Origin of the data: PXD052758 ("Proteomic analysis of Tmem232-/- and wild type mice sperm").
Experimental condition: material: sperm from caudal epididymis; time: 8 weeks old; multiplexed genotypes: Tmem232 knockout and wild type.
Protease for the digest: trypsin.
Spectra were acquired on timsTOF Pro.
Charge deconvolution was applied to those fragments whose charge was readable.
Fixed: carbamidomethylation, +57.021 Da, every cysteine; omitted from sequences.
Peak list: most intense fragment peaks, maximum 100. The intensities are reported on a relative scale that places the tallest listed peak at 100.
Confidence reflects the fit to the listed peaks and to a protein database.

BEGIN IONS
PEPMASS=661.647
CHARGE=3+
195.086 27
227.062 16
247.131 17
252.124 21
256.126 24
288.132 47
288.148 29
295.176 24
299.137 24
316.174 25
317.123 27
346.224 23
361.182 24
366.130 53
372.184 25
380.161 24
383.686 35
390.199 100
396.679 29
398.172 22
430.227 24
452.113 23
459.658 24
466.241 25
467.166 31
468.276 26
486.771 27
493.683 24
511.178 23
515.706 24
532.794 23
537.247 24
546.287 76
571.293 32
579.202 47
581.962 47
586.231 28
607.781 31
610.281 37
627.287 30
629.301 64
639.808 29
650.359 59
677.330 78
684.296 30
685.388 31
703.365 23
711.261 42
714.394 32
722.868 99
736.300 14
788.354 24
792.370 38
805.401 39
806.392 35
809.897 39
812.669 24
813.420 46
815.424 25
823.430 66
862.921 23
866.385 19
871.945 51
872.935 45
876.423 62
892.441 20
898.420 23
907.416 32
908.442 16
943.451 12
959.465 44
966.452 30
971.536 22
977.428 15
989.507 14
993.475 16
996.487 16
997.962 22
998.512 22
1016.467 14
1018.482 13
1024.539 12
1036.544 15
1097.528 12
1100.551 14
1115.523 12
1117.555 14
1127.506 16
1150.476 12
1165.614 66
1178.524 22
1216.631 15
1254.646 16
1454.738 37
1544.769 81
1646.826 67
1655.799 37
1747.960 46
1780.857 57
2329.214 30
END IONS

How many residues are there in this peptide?
The peptide has 18 residues.

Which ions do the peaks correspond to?
390.199: y4
546.287: y6
677.330: y7
805.401: y8
876.423: y9
989.507: y10
1117.555: y11
1254.646: y12
1454.738: y14
1780.857: y16
366.130: b3
866.385: b7
1178.524: b10
372.184: y4-18
788.354: y8-17
1100.551: y11-17
511.178: b4-18
466.241: int(SIHQ)

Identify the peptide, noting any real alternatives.
DSYYSIHQIAQMGVGEGK
Match probability: 99%